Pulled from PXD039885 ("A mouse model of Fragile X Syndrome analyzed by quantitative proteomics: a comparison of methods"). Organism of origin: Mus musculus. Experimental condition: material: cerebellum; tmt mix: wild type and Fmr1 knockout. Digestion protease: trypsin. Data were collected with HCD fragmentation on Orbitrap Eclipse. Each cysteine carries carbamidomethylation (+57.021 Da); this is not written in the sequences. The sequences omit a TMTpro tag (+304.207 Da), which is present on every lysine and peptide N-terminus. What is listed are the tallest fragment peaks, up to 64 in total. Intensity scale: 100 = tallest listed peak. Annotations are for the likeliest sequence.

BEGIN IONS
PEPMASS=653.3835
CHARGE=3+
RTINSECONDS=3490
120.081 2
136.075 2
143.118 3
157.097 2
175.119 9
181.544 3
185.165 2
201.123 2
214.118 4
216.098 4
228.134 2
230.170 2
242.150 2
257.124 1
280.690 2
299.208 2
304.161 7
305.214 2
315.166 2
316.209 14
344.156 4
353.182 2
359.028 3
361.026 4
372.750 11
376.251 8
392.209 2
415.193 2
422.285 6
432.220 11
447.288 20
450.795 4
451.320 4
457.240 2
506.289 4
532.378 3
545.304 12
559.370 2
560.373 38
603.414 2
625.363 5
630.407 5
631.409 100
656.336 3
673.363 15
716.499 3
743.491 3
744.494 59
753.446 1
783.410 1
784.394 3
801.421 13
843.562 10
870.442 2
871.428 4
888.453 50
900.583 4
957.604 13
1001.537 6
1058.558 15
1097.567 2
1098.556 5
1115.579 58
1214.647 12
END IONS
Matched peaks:
m/z 175.119: y1
m/z 304.161: y2
m/z 432.220: y3
m/z 545.304: y4
m/z 673.363: y5
m/z 801.421: y6
m/z 888.453: y7
m/z 1001.537: y8
m/z 1058.558: y9
m/z 1115.579: y10
m/z 1214.647: y11
m/z 376.251: b1
m/z 447.288: b2
m/z 560.373: b3
m/z 631.409: b4
m/z 744.494: b5
m/z 843.562: b6
m/z 900.583: b7
m/z 957.604: b8
m/z 415.193: y3-NH3
m/z 656.336: y5-NH3
m/z 783.410: y6-H2O
m/z 784.394: y6-NH3
m/z 392.209: y6-H2O^2
m/z 870.442: y7-H2O
m/z 871.428: y7-NH3
m/z 1097.567: y10-H2O
m/z 1098.556: y10-NH3
m/z 532.378: a3
m/z 603.414: a4
m/z 716.499: a5
m/z 157.097: int. VG
m/z 201.123: int. IS
m/z 214.118: int. VGG
m/z 216.098: int. SQ
m/z 228.134: int. GGI
m/z 242.150: int. QL
m/z 257.124: int. QQ
m/z 315.166: int. GGIS
m/z 344.156: int. SQQ
m/z 457.240: int. ISQQ
m/z 305.214: tag ion
Best candidate: AAIALVGGISQQLQER, probability 0.99
Mods: only the fixed ones; Molecular formula: C79[13C]7H149N23[15N]2O26; Precursor error: +0.3 ppm; Cleavages seen: 15 of 15; Protein: Tripartite motif-containing protein 3 (Trim3, Q9R1R2); Position in protein: 178-193; Taxon: Mus musculus